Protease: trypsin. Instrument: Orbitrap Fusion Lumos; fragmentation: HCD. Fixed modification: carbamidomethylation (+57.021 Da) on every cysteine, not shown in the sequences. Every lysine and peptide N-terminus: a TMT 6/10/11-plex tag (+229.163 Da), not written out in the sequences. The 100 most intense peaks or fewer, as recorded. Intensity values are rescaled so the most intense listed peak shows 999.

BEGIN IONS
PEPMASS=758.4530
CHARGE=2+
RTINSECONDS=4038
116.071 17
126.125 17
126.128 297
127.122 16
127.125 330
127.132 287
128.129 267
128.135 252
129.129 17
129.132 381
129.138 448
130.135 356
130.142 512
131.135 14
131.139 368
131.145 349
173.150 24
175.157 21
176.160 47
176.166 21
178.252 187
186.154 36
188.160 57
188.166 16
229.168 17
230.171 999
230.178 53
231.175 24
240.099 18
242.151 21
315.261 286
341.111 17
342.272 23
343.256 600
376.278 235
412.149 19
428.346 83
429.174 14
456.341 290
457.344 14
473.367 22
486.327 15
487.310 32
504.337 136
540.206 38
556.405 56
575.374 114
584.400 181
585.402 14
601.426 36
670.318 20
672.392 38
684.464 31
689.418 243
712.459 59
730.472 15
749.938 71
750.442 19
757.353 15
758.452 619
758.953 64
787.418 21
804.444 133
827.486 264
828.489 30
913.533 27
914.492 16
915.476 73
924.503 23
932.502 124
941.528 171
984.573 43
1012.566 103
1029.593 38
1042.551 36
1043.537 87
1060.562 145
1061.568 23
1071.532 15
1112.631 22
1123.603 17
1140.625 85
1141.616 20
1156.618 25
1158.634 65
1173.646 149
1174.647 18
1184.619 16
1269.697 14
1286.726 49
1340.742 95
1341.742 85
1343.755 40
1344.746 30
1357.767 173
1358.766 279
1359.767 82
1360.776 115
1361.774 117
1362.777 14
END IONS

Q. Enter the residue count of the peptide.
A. It has 9 residues.

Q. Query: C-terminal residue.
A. The residue is lysine (K).

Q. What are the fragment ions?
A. cleaved tag = 230.171; parent 2+ = 758.452; b1 = 343.256; tag reporter = 130.142; tag reporter = 129.138; tag reporter = 129.132; tag reporter = 131.139; tag reporter = 130.135; tag reporter = 131.145; tag reporter = 127.125; tag reporter = 126.128; b2 = 456.341; tag reporter = 127.132; a1 = 315.261; tag reporter = 128.129; b5 = 827.486; tag reporter = 128.135; y4 = 689.418; y1 = 376.278; b3 = 584.400; b6 = 941.528; y8 = 1173.646; y7 = 1060.562; y2 = 504.337; y5 = 804.444; y6 = 932.502; y3 = 575.374; b7 = 1012.566; y7-NH3 = 1043.537; b8 = 1140.625; a2 = 428.346; y6-NH3 = 915.476; parent-NH3 2+ = 749.938; parent 2+ iso1 = 758.953; b4 = 712.459; a3 = 556.405; a7 = 984.573; y4-NH3 = 672.392; y7-H2O = 1042.551; y2-NH3 = 487.310; a4 = 684.464; b5 iso1 = 828.489; a6 = 913.533; y8-NH3 = 1156.618; cleaved tag iso1 = 231.175; y7 iso1 = 1061.568; b6-NH3 = 924.503; a8 = 1112.631; int(IQ) = 242.151; y5-NH3 = 787.418; parent-NH3 2+ iso1 = 750.442; y8 iso1 = 1174.647; tag reporter = 129.129; tag reporter = 126.125; b8-NH3 = 1123.603; tag reporter = 127.122; y6-H2O = 914.492; y2-H2O = 486.327; tag reporter = 131.135; int(QDNA) = 429.174; b3 iso1 = 585.402; b2 iso1 = 457.344

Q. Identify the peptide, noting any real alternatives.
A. {"LIQQDNAQK": "99%"}